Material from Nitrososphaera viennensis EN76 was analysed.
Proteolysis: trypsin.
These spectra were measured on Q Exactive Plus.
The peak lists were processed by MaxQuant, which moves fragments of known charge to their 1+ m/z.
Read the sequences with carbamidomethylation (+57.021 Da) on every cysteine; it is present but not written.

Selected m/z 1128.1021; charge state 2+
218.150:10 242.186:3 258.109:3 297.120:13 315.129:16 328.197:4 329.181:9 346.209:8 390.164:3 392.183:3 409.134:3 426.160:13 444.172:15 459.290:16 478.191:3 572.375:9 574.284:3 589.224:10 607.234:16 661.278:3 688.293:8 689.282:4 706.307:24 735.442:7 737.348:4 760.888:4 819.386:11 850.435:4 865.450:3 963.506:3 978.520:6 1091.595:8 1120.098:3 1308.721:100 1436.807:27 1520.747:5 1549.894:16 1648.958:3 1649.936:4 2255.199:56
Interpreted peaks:
218.150 → y_2 +AK
346.209 → y_3 +Q
459.290 → y_4 +L
572.375 → y_5 +L
735.442 → y_6 +Y
1308.721 → y_11
1436.807 → y_12 +K
1549.894 → y_13 +L
1648.958 → y_14 +V
315.129 → b_3 +EGQ
444.172 → b_4 +E
607.234 → b_5 +Y
706.307 → b_6 +V
819.386 → b_7 +L
1520.747 → b_13
760.888 → b_13++
328.197 → y_3-H2O
329.181 → y_3-NH3
297.120 → b_3-H2O
426.160 → b_4-H2O
589.224 → b_5-H2O
688.293 → b_6-H2O
689.282 → b_6-NH3
2255.199 → precursor
242.186 → LK internal
258.109 → QE internal
390.164 → PYE internal
392.183 → EYV internal
478.191 → GQEY internal
574.284 → PYEAL internal
737.348 → PYEALY internal
Putative IDs: {"EGQEYVLKPYEALYLLQAK": "confident"}
Modified residues: none; Chemical formula: C106H163N23O31; Calculated mass: 2254.1885 Da; Backbone bonds with an ion: 11 of 18; Source protein: Putative tRNA-splicing endonuclease (endA1, A0A060HLT4); Protein's organism: Nitrososphaera viennensis; Observed mass: 2254.190 Da; Residues the ladder does not order: E1-Q3, P9-L13, A18-K19